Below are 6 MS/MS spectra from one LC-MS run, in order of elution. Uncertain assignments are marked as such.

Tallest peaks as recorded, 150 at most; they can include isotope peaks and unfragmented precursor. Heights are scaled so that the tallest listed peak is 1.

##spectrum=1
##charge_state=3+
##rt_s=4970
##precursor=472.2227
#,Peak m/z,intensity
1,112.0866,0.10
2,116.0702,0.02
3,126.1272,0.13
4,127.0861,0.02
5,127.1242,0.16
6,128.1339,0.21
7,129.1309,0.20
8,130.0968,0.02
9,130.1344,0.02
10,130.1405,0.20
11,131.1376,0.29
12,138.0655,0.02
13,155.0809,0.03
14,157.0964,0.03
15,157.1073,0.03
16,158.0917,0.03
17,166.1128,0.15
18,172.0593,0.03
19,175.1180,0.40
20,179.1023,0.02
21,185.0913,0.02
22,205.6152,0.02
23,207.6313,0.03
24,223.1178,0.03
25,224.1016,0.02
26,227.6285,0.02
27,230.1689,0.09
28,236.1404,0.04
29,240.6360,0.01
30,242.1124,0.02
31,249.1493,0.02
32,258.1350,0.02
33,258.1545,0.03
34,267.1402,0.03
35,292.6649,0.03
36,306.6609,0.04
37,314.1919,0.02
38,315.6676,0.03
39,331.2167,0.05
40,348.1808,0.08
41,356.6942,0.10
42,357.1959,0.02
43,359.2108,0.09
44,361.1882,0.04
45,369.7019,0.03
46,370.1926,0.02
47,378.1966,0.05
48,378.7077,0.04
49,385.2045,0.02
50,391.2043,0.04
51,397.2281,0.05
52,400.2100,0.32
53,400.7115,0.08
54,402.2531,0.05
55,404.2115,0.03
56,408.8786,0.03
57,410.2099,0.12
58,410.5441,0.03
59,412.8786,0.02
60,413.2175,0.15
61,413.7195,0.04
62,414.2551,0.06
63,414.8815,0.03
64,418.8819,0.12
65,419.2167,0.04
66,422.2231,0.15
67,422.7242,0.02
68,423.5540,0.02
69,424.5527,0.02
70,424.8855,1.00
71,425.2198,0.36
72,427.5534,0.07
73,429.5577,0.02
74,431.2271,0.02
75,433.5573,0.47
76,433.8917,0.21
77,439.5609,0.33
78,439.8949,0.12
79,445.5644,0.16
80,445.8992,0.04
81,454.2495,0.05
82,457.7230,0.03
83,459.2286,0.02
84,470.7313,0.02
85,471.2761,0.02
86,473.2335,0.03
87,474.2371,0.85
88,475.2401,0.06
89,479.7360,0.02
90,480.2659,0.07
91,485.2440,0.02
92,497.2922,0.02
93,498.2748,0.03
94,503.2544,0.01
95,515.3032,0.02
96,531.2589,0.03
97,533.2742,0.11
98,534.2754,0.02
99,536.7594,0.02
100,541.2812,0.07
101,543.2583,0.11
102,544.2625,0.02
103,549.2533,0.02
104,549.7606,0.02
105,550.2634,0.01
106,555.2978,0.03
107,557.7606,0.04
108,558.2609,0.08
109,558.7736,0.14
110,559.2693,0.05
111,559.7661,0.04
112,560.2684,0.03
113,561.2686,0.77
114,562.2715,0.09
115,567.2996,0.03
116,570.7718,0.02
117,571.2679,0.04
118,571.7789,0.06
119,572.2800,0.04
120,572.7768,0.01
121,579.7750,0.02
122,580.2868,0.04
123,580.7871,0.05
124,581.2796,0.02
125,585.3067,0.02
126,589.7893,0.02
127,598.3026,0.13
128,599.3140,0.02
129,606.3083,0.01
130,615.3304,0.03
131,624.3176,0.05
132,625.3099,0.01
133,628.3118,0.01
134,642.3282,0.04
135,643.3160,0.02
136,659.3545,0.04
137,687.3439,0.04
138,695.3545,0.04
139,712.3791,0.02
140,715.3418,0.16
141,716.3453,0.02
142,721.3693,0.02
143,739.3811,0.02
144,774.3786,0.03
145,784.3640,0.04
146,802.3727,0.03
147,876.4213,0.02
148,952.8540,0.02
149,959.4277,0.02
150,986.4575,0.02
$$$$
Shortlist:
1. (+229.16)-EDSPGSTT(+79.97)RR (0.98)
Formula: C50[13C]4H93N17[15N]O24P
Bonds covered: 7 of 9
Measured neutral mass: 1413.646 Da
Residues whose order the peaks leave open: P4-G5, T7-T8
Fragment annotation:
474.2371,b2
561.2686,b3
175.1180,y1
439.5609,precursor-H3PO4+++
131.1376,reporter
128.1339,reporter
129.1309,reporter
130.1405,reporter
715.3418,b5
127.1242,reporter
422.2231,y8-H3PO4++
166.1128,y2++
126.1272,reporter
439.8949,precursor-H3PO4+++ 13C
533.2742,a3
543.2583,b3-H2O
112.0866,R-NH3 immonium
359.2108,b1
230.1689,whole tag
562.2715,b3 13C
414.2551,y3-H3PO4
475.2401,b2 13C
571.7789,b9-H3PO4++
331.2167,y2
378.7077,y7-H3PO4++
687.3439,a5
784.3640,b6-H2O
572.2800,b9-H3PO4++ 13C
659.3545,y6-H3PO4
802.3727,b6
155.0809,int(PG)
207.6313,y3-H3PO4++
157.0964,int(SP-CO)
158.0917,y1-NH3
258.1545,y4-H3PO4++
157.1073,y1-H2O
774.3786,a6
242.1124,int(SPG)
224.1016,int(SPG-H2O)
314.1919,y2-NH3
479.7360,y9-H3PO4++
716.3453,b5 13C
130.1344,reporter
534.2754,a3 13C
986.4575,b8-H3PO4
422.7242,y8-H3PO4++ 13C
544.2625,b3-H2O 13C
127.0861,int(PG-CO)
515.3032,y4-H3PO4
185.0913,int(SP)
572.7768,b9-H3PO4++ 13C2

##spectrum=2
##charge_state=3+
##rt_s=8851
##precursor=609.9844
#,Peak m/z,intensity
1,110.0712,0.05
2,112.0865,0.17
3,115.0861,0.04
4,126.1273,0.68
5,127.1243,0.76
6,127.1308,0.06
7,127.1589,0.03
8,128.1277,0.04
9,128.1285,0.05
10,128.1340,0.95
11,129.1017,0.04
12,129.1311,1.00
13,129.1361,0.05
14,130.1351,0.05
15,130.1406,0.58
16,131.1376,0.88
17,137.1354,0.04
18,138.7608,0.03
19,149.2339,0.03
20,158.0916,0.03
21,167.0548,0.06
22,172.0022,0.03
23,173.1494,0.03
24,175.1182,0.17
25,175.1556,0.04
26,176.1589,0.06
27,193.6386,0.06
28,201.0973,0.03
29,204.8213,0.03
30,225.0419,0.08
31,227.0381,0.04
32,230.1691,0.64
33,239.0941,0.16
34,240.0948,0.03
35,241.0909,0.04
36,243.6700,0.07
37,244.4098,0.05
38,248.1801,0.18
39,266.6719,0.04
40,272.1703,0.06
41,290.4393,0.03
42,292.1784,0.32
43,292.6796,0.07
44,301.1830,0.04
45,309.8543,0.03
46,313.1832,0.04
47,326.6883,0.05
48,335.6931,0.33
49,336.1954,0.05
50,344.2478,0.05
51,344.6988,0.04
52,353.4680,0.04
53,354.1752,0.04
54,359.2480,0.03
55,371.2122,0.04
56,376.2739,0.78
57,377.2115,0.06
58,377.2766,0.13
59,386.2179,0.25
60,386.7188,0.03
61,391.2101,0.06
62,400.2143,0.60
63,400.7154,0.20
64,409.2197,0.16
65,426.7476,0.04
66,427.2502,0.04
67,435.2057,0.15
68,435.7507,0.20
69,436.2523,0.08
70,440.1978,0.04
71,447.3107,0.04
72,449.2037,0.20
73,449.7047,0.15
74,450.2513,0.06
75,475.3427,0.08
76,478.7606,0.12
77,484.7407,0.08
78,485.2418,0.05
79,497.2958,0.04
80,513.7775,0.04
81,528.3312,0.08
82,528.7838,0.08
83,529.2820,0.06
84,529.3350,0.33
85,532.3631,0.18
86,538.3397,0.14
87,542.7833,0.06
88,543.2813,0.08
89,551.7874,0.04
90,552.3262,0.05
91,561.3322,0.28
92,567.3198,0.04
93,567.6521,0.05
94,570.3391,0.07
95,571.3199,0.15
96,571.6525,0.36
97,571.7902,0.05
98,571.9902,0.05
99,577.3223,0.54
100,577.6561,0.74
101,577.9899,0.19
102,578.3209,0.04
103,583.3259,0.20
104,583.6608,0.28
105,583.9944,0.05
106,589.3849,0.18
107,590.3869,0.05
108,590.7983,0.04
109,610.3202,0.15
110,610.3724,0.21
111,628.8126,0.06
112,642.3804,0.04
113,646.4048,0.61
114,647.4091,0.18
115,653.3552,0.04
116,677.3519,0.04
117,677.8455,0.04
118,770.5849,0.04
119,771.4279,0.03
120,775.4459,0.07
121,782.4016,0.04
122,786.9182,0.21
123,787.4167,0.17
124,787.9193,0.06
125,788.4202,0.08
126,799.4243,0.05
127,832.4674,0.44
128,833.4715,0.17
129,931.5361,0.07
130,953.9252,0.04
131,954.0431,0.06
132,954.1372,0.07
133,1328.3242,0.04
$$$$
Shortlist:
1. (+229.16)-RQS(+79.97)SEVGEGGGVK(+229.16) (0.55)
2. (+229.16)-RQSS(+79.97)EVGEGGGVK(+229.16) (0.40)
The doubt is over which residue is modified.
Measured neutral mass: 1826.931 Da
Fragment annotation under the best match:
129.1311,reporter
128.1340,reporter
131.1376,reporter
376.2739,y1
127.1243,reporter
577.6561,precursor-H3PO4+++ 13C
126.1273,reporter
230.1691,whole tag
646.4048,y5
400.2143,b5-H3PO4++
130.1406,reporter
577.3223,precursor-H3PO4+++
832.4674,y7
335.6931,b4-H3PO4++
292.1784,b3-H3PO4++
449.2037,b5++
400.7154,b5-H3PO4++ 13C
577.9899,precursor-H3PO4+++ 13C2
532.3631,y3
589.3849,y4
647.4091,y5 13C
833.4715,y7 13C
112.0865,R-NH3 immonium
449.7047,b5++ 13C
377.2766,y1 13C
543.2813,b8-H3PO4++ 13C
475.3427,y2
292.6796,b3-H3PO4++ 13C
931.5361,y8
775.4459,y6
193.6386,b1++
542.7833,b8-H3PO4++
127.1308,reporter
336.1954,b4-H3PO4++ 13C
129.1361,reporter
130.1351,reporter
590.3869,y4 13C
799.4243,b5-H3PO4
128.1285,reporter
578.3209,precursor-H3PO4+++ 13C3
497.2958,b2-NH3
128.1277,reporter
440.1978,b5-H2O++
359.2480,y1-NH3

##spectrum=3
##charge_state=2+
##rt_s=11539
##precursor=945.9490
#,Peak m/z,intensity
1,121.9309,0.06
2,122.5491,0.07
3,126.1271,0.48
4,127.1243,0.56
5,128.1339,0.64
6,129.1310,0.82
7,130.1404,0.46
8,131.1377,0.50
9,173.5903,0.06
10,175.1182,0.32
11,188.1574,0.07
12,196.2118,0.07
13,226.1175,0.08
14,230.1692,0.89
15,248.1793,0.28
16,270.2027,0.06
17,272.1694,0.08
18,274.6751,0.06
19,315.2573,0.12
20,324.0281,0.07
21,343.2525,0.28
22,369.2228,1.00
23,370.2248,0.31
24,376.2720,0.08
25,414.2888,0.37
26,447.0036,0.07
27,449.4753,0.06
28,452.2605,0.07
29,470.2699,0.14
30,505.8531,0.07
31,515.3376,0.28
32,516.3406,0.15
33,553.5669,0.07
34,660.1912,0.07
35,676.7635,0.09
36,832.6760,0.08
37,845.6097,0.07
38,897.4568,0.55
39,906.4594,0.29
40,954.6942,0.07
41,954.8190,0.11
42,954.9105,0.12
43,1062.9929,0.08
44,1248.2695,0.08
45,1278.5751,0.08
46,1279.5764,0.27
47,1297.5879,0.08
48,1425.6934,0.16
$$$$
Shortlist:
1. (+229.16)-LATPS(+79.97)GGGGGGAGGDTPPR (0.80)
2. (+229.16)-LATPSGGGGGGAGGDT(+79.97)PPR (0.10)
The doubt is over which residue is modified.
Measured neutral mass: 1889.883 Da
Fragment annotation under the best match:
369.2228,y3
230.1692,whole tag
129.1310,reporter
128.1339,reporter
127.1243,reporter
131.1377,reporter
126.1271,reporter
130.1404,reporter
414.2888,b2
175.1182,y1
370.2248,y3 13C
343.2525,b1
515.3376,b3
516.3406,b3 13C
470.2699,y4
315.2573,a1
1278.5751,y16-H3PO4
272.1694,y2
452.2605,y4-H2O

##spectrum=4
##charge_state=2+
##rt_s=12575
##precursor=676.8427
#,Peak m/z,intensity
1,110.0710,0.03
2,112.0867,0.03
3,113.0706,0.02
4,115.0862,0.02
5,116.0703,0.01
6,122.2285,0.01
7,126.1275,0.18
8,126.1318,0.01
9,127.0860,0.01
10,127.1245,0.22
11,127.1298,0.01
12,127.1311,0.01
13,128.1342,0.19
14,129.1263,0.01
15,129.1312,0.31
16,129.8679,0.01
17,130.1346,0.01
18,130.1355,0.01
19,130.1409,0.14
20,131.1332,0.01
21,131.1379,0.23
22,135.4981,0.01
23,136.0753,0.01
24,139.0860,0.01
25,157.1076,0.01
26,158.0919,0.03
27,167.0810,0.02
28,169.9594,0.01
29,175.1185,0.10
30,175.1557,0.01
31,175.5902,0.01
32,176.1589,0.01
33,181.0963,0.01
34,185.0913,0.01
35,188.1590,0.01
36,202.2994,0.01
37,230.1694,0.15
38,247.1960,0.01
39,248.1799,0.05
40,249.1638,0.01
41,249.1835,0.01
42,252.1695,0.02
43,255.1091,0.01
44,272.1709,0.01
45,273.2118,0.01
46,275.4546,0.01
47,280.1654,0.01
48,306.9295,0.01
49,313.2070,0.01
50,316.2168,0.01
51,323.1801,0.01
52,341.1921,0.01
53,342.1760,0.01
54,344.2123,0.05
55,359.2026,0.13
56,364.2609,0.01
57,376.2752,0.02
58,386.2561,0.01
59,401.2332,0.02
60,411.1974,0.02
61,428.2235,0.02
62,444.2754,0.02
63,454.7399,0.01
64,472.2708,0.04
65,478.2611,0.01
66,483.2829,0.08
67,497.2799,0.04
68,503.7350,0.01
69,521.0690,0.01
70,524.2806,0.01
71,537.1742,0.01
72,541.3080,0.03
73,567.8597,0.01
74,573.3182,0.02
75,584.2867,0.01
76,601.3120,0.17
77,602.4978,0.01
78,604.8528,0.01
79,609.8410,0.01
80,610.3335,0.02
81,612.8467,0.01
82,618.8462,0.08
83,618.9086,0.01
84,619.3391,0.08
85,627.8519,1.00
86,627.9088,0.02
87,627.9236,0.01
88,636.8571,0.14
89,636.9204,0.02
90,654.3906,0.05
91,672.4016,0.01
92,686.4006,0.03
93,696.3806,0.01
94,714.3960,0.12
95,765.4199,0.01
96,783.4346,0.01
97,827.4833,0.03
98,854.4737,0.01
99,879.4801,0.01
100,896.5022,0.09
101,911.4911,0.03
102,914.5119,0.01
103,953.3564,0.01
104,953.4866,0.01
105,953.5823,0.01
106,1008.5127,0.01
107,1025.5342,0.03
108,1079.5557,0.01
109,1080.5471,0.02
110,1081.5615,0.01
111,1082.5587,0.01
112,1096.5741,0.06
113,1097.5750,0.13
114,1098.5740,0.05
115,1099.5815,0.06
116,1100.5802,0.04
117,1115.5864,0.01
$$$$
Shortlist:
1. (+229.16)-NGAELLS(+79.97)PSR (0.99)
Formula: C51[13C]4H95N15[15N]O21P
Bonds covered: 8 of 9
Measured neutral mass: 1351.671 Da
Residues whose order the peaks leave open: P8-S9
Fragment annotation:
627.8519,precursor-H3PO4++
129.1312,reporter
131.1379,reporter
127.1245,reporter
128.1342,reporter
126.1275,reporter
601.3120,b4
230.1694,whole tag
130.1409,reporter
359.2026,y3
714.3960,b5
175.1185,y1
896.5022,b7-H3PO4
344.2123,b1
654.3906,y6-H3PO4
472.2708,b3
541.3080,y5-H3PO4
112.0867,R-NH3 immonium
911.4911,y9-H3PO4
158.0919,y1-NH3
686.4006,a5
827.4833,b6
167.0810,int(PS-H2O)
428.2235,y4-H3PO4
401.2332,b2
573.3182,a4
444.2754,a3
342.1760,y3-NH3
783.4346,y7-H3PO4
129.1263,reporter
316.2168,a1
130.1355,reporter
854.4737,y8-H3PO4
127.1298,reporter
130.1346,reporter
127.1311,reporter
131.1332,reporter
696.3806,b5-H2O
157.1076,y1-H2O
185.0913,int(PS)
341.1921,y3-H2O
584.2867,b4-NH3
126.1318,reporter

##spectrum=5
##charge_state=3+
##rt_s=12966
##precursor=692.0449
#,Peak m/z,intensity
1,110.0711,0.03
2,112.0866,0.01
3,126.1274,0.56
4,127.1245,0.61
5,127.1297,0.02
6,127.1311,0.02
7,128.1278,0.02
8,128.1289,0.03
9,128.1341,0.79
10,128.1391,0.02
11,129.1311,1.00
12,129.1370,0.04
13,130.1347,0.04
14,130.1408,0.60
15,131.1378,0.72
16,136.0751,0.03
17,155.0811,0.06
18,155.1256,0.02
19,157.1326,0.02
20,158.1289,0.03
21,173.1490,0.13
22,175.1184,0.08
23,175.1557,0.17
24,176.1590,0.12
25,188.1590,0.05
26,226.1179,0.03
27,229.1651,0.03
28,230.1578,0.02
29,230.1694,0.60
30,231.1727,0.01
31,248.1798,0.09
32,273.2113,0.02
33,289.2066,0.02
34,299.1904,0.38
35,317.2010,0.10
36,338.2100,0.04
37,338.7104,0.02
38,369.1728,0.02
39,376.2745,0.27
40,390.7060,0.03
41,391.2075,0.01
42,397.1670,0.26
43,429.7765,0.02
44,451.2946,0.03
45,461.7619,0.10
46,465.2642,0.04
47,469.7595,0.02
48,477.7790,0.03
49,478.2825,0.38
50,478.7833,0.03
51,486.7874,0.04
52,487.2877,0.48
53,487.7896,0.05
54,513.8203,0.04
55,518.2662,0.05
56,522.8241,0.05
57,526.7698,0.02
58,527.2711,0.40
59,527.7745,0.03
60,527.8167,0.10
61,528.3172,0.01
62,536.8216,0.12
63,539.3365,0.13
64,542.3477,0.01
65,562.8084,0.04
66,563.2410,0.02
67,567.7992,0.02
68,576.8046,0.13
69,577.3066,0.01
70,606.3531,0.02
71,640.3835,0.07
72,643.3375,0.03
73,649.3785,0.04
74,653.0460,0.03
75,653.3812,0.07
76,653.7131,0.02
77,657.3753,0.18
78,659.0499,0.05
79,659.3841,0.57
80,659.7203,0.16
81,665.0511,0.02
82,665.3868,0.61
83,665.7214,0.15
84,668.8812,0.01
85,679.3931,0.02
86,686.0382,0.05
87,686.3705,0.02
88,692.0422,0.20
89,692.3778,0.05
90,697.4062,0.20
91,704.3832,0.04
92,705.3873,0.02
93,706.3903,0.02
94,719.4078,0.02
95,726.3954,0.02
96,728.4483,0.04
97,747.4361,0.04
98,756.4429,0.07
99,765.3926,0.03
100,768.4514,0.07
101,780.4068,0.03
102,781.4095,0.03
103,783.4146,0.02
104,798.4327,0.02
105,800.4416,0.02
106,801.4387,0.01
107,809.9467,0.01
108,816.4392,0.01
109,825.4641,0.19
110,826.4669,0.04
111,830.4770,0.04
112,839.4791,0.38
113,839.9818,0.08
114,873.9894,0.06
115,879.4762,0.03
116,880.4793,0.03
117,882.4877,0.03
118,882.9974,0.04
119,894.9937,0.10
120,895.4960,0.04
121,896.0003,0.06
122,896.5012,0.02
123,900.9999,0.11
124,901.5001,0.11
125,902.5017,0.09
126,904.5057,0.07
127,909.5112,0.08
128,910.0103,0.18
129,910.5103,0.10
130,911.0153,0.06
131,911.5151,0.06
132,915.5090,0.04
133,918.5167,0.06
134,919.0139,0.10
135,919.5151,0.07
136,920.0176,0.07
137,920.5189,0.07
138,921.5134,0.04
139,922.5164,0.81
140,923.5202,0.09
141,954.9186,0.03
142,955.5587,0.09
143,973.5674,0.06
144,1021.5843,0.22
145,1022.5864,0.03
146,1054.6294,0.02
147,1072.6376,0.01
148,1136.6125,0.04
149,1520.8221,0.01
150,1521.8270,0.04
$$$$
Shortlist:
1. (+229.16)-S(+79.97)PSK(+229.16)DVPGAGTYK(+229.16) (0.98)
Formula: C81[13C]12H152N18[15N]3O29P
Bonds covered: 10 of 12
Measured neutral mass: 2073.113 Da
Residues whose order the peaks leave open: P2-S3, G8-A9
Fragment annotation:
129.1311,reporter
922.5164,y7
128.1341,reporter
131.1378,reporter
127.1245,reporter
130.1408,reporter
230.1694,whole tag
659.3841,precursor-H3PO4+++
126.1274,reporter
527.2711,b5++
839.4791,y12++
478.2825,b5-H3PO4++
376.2745,y1
397.1670,b1
1021.5843,y8
697.4062,y4
692.0422,precursor+++
825.4641,y6
657.3753,int(PSK(+229.16)D)
659.7203,precursor-H3PO4+++ 13C
539.3365,y2
576.8046,b6++
461.7619,y7++
527.8167,b6-H3PO4++
955.5587,b5-H3PO4
923.5202,y7 13C
839.9818,y12++ 13C
756.4429,int(PSK(+229.16)DV)
640.3835,y3
904.5057,y7-H2O
155.0811,int(PG)
518.2662,b5-H2O++
692.3778,precursor+++ 13C
686.0382,precursor-H2O+++
130.1347,reporter
826.4669,y6 13C
747.4361,y10++
1136.6125,y9
830.4770,y12-H2O++
129.1370,reporter
226.1179,int(PGA)
1022.5864,y8 13C
478.7833,b5-H3PO4++ 13C
527.7745,b5++ 13C
136.0751,Y immonium
128.1289,reporter
679.3931,y4-H2O
1054.6294,b6-H3PO4
469.7595,b4++
567.7992,b6-H2O++
127.1311,reporter
127.1297,reporter
128.1391,reporter
369.1728,a1
686.3705,precursor-H2O+++ 13C
128.1278,reporter
563.2410,b3-H2O
719.4078,b11-H3PO4++
577.3066,b6++ 13C
528.3172,b6-H3PO4++ 13C
668.8812,b10-H3PO4++
231.1727,whole tag 13C
542.3477,int(PSK(+229.16))

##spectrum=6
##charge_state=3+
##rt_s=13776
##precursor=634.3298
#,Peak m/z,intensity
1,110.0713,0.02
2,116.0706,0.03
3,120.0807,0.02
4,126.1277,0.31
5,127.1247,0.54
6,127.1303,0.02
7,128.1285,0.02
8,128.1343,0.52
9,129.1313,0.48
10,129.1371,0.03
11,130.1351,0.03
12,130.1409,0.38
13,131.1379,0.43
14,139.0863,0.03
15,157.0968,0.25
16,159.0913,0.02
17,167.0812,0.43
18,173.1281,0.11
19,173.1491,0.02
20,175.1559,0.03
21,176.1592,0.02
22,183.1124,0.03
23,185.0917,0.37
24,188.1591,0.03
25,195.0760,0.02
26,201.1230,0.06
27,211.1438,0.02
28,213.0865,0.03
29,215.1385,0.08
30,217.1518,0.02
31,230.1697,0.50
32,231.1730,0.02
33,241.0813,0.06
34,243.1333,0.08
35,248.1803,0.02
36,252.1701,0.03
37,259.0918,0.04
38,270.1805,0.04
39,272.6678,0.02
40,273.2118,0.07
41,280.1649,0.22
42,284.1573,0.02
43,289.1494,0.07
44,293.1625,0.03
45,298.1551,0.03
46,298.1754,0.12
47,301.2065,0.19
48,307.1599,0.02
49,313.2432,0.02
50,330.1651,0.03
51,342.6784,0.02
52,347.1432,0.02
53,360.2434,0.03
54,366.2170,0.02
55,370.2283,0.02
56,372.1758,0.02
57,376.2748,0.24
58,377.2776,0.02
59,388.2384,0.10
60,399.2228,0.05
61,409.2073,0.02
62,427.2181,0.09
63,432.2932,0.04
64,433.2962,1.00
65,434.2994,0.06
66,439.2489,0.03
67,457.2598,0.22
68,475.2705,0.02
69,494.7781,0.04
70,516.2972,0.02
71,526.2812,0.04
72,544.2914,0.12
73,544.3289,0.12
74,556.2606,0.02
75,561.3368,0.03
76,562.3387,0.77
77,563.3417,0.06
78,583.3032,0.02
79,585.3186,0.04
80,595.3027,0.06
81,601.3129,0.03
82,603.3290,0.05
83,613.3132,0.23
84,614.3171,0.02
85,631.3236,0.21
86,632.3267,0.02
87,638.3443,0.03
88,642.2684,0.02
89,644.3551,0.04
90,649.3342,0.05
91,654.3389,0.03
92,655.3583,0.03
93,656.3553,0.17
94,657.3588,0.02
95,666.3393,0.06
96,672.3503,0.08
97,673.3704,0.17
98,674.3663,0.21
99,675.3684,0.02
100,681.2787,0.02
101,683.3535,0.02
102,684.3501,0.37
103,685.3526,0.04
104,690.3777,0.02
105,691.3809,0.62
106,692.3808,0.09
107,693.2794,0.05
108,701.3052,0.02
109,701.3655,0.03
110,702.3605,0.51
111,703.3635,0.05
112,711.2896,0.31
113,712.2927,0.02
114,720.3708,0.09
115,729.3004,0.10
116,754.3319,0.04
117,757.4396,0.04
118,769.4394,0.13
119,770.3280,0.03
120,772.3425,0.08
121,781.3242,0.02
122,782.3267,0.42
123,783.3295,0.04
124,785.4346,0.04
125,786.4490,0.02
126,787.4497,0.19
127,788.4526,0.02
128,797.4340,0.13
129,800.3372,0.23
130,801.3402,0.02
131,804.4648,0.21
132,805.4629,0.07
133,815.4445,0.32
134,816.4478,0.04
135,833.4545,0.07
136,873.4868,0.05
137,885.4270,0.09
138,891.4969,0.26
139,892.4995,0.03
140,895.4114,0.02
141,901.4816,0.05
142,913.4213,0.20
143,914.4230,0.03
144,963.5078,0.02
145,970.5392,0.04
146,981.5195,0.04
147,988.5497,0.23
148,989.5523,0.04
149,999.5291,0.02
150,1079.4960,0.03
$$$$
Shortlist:
1. (+229.16)-ASS(+79.97)SSALPSLEEGK(+229.16) (0.80)
2. (+229.16)-ASSS(+79.97)SALPSLEEGK(+229.16) (0.15)
The doubt is over which residue is modified.
Measured neutral mass: 1899.968 Da
Fragment annotation under the best match:
433.2962,y2
562.3387,y3
691.3809,y4
127.1247,reporter
128.1343,reporter
702.3605,b6-H3PO4
230.1697,whole tag
129.1313,reporter
131.1379,reporter
167.0812,int(PS-H2O)
782.3267,b6-H2O
130.1409,reporter
185.0917,int(PS)
815.4445,b7-H3PO4
126.1277,reporter
711.2896,b5-H2O
891.4969,y6
157.0968,int(PS-CO)
376.2748,y1
988.5497,y7
800.3372,b6
280.1649,int(LPS-H2O)
457.2598,b3-H3PO4
631.3236,b5-H3PO4
804.4648,y5
913.4213,b7
301.2065,b1
673.3704,y4-H2O
544.2914,b4-H3PO4
544.3289,y3-H2O
298.1754,int(LPS)
173.1281,int(SL-CO)
388.2384,b2
729.3004,b5
692.3808,y4 13C
427.2181,int(PSLE)
885.4270,a7
243.1333,int(LE)
772.3425,a6
215.1385,int(LE-CO)
273.2118,a1
805.4629,y5 13C
201.1230,int(SL)
563.3417,y3 13C
241.0813,int(EE-H2O)
434.2994,y2 13C
873.4868,y6-H2O
703.3635,b6-H3PO4 13C
783.3295,b6-H2O 13C
970.5392,y7-H2O
816.4478,b7-H3PO4 13C
494.7781,y7++
259.0918,int(EE)
989.5523,y7 13C
330.1651,int(SLE)
892.4995,y6 13C
129.1371,reporter
183.1124,int(SL-H2O)
1079.4960,b9-H2O
360.2434,a2
914.4230,b7 13C
130.1351,reporter
128.1285,reporter
712.2927,b5-H2O 13C
801.3402,b6 13C
701.3052,a5
217.1518,y2++
999.5291,b9-H3PO4
127.1303,reporter
786.4490,y5-H2O
231.1730,whole tag 13C
556.2606,int(PSLEE)
211.1438,int(LP)
895.4114,b7-H2O
377.2776,y1 13C
642.2684,b4
272.6678,y3-H2O++
632.3267,b5-H3PO4 13C
370.2283,b2-H2O
372.1758,int(LEE)

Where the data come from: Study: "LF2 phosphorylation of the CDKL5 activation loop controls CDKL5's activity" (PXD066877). The specimen is from Chlamydomonas reinhardtii. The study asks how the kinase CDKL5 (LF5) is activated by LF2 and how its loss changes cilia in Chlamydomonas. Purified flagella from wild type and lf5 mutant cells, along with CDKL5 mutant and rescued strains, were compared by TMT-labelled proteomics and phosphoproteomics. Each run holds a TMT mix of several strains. Experimental condition: method: TMT 6-plex, Q Exactive Plus. The digesting enzyme was trypsin. MS/MS fragmentation: HCD.